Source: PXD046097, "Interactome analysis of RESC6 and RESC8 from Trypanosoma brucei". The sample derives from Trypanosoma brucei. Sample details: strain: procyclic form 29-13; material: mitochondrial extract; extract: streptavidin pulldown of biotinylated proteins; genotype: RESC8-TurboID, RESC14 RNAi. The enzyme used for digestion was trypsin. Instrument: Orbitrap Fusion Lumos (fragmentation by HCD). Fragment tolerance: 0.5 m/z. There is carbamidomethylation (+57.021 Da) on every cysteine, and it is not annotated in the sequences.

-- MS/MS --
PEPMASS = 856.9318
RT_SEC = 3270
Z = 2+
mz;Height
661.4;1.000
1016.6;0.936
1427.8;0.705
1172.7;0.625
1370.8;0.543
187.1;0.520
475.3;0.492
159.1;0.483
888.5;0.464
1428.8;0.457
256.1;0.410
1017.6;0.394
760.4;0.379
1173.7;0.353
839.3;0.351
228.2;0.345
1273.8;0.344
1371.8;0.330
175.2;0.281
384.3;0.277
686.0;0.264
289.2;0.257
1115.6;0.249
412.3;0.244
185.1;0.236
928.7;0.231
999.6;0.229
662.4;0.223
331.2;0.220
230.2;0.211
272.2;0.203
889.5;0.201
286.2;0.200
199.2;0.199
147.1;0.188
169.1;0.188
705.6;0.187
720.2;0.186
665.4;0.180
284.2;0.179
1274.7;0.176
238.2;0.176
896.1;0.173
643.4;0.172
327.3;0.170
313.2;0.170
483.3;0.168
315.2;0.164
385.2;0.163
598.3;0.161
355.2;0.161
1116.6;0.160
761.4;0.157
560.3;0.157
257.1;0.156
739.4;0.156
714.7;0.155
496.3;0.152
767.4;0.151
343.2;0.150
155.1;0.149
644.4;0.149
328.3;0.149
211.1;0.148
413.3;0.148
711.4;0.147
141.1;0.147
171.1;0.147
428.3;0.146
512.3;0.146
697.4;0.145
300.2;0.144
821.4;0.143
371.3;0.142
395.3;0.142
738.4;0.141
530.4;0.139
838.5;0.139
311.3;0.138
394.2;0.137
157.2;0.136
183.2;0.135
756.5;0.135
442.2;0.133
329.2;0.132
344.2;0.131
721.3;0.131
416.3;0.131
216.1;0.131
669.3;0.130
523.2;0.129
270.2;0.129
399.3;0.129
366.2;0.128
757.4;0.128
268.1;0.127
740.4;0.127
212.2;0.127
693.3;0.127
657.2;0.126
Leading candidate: DAVGPTGVQQVWWNR
ID confidence: high
Modifications: none | Molecular formula: C77H113N23O22 | Calculated mass: 1711.8431 Da | Explained intensity: 52% | Protein's organism: Trypanosoma brucei | Neutral mass: 1711.849 Da | Order not fixed by the main ion series: D1-A2
Peak labels: 175.2: y1 | 289.2: y2 | 475.3: y3 | 661.4: y4 | 760.4: y5 | 888.5: y6 | 1016.6: y7 | 1115.6: y8 | 1172.7: y9 | 1273.8: y10 | 1370.8: y11 | 686.0: y11++ | 1427.8: y12 | 714.7: y12++ | 187.1: b2 | 286.2: b3 | 343.2: b4 | 598.3: b7 | 697.4: b8 | 157.2: y1-H2O | 272.2: y2-NH3 | 643.4: y4-H2O | 999.6: y7-NH3 | 169.1: b2-H2O | 268.1: b3-H2O | 523.2: b6-H2O | 315.2: a4 | 412.3: a5 | 662.4: y4 isotope | 761.4: y5 isotope | 889.5: y6 isotope | 1017.6: y7 isotope | 1116.6: y8 isotope | 1173.7: y9 isotope | 1274.7: y10 isotope | 1371.8: y11 isotope | 1428.8: y12 isotope